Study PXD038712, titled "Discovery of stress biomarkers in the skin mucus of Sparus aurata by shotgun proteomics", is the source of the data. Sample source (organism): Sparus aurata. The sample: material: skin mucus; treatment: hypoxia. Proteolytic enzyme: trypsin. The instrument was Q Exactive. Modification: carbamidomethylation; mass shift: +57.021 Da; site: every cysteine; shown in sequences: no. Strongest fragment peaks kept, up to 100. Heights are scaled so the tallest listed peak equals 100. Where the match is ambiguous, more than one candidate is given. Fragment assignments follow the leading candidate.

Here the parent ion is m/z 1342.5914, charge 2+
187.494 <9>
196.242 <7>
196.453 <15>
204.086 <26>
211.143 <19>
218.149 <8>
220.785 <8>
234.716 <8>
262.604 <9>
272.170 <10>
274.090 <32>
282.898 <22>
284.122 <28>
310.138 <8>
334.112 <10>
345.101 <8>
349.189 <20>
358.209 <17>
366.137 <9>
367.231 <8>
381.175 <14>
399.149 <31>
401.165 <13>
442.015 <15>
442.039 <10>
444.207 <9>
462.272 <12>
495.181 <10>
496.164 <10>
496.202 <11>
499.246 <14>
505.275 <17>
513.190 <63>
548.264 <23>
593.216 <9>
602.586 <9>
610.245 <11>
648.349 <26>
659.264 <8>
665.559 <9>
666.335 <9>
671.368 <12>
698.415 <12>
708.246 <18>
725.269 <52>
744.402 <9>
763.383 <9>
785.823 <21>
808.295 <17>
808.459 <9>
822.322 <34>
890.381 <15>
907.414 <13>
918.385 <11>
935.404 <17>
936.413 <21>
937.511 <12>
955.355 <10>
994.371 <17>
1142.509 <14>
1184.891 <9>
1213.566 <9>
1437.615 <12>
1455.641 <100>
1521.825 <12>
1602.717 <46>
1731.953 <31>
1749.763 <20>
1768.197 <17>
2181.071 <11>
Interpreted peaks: 218.15 = y2+, 284.12 = int(PAD), 310.14 = b3+, 345.10 = int(DDN), 349.19 = y3+, 358.21 = int(PIF), 381.18 = b4+, 399.15 = int(PADD), 401.17 = int(PTDS), 462.27 = y4+, 496.20 = b5+, 505.28 = int(PIFF), 513.19 = int(PADDN), 593.22 = b6-H2O+, 610.25 = int(PADDNP), 648.35 = y5+, 708.25 = b7-NH3+, 725.27 = b7+, 763.38 = y6+, 822.32 = b8+, 907.41 = a9+, 918.39 = b9-NH3+, 935.40 = b9+, 1142.51 = y9+, 1437.62 = y12-H2O+, 1455.64 = y12+, 1602.72 = y13+, 1749.76 = y14+
Rank 1: (pyro)-QTPADDNPIFFPTDSEYDWLMAK, 0.99
PTMs: cyclisation to pyroglutamate on the N-terminus; Calculated monoisotopic mass: 2683.1788 Da; Precursor mass error: -3.9 ppm; Matched intensity: 53%; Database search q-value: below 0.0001